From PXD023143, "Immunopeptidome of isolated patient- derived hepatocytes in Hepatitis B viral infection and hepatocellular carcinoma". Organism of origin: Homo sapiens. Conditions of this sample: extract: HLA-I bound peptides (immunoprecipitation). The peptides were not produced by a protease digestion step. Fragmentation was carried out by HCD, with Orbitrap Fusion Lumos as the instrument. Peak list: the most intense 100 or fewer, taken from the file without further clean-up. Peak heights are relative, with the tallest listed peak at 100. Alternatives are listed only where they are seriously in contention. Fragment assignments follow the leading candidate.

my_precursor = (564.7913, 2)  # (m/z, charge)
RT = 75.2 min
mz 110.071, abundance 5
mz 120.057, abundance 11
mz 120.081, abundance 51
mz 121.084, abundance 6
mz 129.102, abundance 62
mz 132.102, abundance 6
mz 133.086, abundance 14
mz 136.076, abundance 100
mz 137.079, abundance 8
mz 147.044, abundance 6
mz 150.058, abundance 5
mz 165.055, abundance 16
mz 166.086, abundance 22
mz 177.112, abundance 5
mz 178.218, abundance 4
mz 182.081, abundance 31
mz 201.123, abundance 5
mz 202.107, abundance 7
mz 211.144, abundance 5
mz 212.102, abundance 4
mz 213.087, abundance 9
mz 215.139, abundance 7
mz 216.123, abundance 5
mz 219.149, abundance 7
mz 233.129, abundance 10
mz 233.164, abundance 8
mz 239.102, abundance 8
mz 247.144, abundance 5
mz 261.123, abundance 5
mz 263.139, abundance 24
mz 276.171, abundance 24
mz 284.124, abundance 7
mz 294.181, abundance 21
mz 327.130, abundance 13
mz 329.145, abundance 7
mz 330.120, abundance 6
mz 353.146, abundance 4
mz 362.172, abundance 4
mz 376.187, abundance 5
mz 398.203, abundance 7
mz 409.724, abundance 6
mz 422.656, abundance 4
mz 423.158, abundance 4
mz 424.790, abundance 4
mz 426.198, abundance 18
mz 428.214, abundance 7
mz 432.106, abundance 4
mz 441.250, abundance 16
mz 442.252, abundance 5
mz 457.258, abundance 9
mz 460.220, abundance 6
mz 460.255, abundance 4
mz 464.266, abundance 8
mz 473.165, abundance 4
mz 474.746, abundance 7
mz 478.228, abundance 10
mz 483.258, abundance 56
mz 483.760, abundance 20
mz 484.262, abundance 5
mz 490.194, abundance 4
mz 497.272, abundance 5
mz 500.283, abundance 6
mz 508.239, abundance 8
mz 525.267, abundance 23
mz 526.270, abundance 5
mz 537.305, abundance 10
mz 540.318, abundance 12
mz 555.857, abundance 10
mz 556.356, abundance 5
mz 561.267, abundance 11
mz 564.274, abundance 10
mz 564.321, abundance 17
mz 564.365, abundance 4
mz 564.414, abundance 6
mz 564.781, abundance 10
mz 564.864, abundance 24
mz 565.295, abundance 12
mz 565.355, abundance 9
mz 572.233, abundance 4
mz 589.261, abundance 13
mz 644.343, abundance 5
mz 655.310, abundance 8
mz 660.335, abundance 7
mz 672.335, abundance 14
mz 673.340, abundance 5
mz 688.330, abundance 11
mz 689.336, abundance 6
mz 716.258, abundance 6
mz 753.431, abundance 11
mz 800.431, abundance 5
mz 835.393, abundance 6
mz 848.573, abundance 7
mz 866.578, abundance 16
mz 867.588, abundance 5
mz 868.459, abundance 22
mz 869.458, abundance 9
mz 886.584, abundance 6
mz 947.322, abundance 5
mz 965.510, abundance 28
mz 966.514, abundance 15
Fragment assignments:
120.081,imm F
121.084,imm F iso1
136.076,imm Y
137.079,imm Y iso1
166.086,y1
233.129,a2
261.123,b2
276.171,y2-H2O
294.181,y2
327.130,int. PDN
329.145,int. DNV
426.198,int. PDNV
428.214,int. DNVV
441.250,y3
442.252,y3 iso1
460.255,int. NVVF
473.165,b4-NH3
474.746,y8-NH3 2+
483.258,y8 2+
483.760,y8 2+ iso1
484.262,y8 2+ iso2
490.194,b4
525.267,int. PDNVV
526.270,int. PDNVV iso1
540.318,y4
561.267,a5
572.233,b5-NH3
589.261,b5
660.335,a6
672.335,int. PDNVVF
673.340,int. PDNVVF iso1
688.330,b6
689.336,b6 iso1
753.431,y6
835.393,b7
868.459,y7
869.458,y7 iso1
965.510,y8
966.514,y8 iso1
Sequence: YPDNVVFKF
Confidence: high
Modified residues: none
Explained intensity: 53%
Bonds covered: 8 of 8
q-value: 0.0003
Protein's organism: Homo sapiens
Observed mass: 1127.568 Da
Order not fixed by the main ion series: none